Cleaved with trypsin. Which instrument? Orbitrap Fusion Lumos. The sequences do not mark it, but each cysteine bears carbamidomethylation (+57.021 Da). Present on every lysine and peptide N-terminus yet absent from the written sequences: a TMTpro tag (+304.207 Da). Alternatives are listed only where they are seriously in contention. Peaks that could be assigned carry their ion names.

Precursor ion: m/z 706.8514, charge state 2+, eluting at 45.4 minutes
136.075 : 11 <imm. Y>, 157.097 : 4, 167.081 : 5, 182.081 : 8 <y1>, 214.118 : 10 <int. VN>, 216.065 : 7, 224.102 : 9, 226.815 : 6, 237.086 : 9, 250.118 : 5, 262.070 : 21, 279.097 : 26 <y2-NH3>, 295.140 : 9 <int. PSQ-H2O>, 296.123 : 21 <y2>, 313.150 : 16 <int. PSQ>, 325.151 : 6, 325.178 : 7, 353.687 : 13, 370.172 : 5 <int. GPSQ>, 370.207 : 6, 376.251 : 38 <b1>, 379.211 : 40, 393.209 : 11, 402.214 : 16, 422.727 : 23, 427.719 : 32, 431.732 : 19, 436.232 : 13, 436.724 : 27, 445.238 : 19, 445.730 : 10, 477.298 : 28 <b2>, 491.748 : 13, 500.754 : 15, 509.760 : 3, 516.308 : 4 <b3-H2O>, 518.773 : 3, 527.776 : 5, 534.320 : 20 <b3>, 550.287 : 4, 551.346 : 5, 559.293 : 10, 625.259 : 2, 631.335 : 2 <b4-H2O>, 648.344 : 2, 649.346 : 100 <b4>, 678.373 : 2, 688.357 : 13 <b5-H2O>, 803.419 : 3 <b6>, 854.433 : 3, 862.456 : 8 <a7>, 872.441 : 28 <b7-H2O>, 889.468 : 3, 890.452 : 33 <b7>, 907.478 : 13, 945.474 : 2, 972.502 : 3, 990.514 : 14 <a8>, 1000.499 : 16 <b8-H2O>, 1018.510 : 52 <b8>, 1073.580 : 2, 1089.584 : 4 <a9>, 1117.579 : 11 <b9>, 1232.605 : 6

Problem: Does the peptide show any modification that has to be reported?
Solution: No, there is none to report.

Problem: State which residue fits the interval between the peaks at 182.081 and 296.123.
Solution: Difference 114.042, in line with asparagine (N) (residue mass 114.043).

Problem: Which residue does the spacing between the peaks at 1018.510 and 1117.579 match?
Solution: The observed gap, 99.069, agrees with the residue mass of valine (V), 99.068.

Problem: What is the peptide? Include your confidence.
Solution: ATGDGPSQVNY
How sure: 99%
Not ruled out: n/a

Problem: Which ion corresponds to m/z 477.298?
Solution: m/z 477.298 = b2; the first 2 residues (AT), charge 1+.

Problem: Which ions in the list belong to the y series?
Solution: y1 and y2.

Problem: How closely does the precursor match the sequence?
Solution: The mass error is -1.5 ppm, as the calculated m/z is 706.8525.

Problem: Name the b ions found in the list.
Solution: b1, b2, b3, b4, b6, b7, b8 and b9.